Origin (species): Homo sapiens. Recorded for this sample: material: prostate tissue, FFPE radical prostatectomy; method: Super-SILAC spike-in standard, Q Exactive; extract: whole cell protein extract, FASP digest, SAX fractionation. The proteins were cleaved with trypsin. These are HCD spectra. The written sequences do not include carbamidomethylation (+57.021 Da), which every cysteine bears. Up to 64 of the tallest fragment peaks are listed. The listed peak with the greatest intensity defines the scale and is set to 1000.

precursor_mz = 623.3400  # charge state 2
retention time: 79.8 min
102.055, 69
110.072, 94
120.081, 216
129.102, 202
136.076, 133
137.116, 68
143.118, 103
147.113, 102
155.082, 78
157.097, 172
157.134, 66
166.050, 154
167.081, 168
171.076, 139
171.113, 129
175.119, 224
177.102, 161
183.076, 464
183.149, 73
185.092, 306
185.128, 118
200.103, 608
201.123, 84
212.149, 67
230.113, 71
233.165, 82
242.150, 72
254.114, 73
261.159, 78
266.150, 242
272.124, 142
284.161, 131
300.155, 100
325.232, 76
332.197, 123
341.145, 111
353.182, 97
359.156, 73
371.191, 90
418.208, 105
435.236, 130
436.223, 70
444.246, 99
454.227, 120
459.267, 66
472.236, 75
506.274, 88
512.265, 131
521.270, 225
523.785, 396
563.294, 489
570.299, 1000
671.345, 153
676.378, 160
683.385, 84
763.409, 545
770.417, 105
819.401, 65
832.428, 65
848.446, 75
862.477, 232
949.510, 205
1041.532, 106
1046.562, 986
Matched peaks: 570.299 is b5; 1046.562 is y10; 763.409 is y7; 563.294 is y5; 523.785 is y10^2; 175.119 is y1; 949.510 is y9; 676.378 is y6; 110.072 is imm. H; 371.191 is PVSS internal; 683.385 is b6; 832.428 is y8-H2O
Interpretation: [+43.0058]-RPVSSIHPPGR (fairly confident)
Modifications: carbamylation on the N-terminus
Elemental formula: C53H88N20O15
Precursor error: -6.7 ppm
Bonds covered: 6 of 10
Protein: Dynamin-2 (DNM2, P50570)
Location: 770-780
Observed mass: 1244.665 Da
Order taken from the database: V3-S4, H7-G10